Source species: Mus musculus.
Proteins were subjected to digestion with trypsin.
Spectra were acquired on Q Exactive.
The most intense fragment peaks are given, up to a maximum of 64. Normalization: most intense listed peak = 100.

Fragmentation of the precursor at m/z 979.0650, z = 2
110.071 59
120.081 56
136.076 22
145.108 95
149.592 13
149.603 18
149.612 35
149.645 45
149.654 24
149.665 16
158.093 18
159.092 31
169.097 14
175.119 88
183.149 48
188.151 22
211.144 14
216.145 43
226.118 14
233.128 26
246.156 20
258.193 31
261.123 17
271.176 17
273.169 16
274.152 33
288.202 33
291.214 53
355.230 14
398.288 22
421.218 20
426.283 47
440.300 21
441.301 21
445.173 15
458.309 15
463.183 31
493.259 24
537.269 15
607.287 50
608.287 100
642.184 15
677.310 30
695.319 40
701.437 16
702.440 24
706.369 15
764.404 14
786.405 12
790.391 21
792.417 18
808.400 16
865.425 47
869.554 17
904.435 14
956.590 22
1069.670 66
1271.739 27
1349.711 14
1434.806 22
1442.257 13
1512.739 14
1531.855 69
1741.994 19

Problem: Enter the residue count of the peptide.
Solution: The peptide is 17 residues long.

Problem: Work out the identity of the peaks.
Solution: 175.119 y1 +R, 288.202 y2 +L, 869.554 y8, 956.590 y9 +S, 1069.670 y10 +I, 1271.739 y12 +SD, 1434.806 y13 +Y, 1531.855 y14 +P, 1741.994 y16 +PL, 216.145 b1 +[iTRAQ4plex]-A, 426.283 b3 +PL, 158.093 y1-NH3, 271.176 y2-NH3, 188.151 a1, 398.288 a3, 463.183 int(PYSD), 136.076 imm Y, 145.108 tag ion

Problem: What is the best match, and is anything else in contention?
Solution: [iTRAQ4plex]-APLPYSDISGLNALLLR (almost certain)

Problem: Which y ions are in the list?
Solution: y1, y2, y8, y9, y10, y12, y13, y14 and y16.

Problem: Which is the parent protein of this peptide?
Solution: GPI-anchor transamidase component PIGS (Pigs, Q6PD26), residues 44 to 60.